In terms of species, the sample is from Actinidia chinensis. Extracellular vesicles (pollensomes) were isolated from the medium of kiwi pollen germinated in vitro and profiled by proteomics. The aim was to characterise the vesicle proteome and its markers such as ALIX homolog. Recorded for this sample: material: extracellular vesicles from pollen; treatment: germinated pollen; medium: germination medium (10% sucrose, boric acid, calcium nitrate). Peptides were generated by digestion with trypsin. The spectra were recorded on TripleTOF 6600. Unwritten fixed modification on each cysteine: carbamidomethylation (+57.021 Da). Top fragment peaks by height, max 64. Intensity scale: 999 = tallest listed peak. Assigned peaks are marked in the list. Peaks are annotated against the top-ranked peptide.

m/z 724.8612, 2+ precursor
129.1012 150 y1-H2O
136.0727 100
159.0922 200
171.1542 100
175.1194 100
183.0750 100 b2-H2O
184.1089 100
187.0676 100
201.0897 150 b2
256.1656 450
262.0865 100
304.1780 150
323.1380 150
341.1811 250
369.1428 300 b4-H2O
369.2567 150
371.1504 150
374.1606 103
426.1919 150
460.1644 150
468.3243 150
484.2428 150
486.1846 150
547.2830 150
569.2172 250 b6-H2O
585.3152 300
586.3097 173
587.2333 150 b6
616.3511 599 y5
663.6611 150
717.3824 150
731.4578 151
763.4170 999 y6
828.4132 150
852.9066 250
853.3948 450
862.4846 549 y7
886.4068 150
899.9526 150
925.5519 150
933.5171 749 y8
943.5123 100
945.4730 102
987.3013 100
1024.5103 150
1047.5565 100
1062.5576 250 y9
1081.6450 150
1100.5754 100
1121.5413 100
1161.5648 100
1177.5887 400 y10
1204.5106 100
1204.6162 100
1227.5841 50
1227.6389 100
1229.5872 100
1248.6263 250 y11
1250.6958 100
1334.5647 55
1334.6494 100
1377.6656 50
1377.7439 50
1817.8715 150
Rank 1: EAADEAVFPCVLK (almost certain, 99%)
Modified residues: only the fixed ones; Calculated monoisotopic mass: 1447.7017 Da; Neutral mass: 1447.708 Da; Stretches of unproven order: E1-A2, P9-K13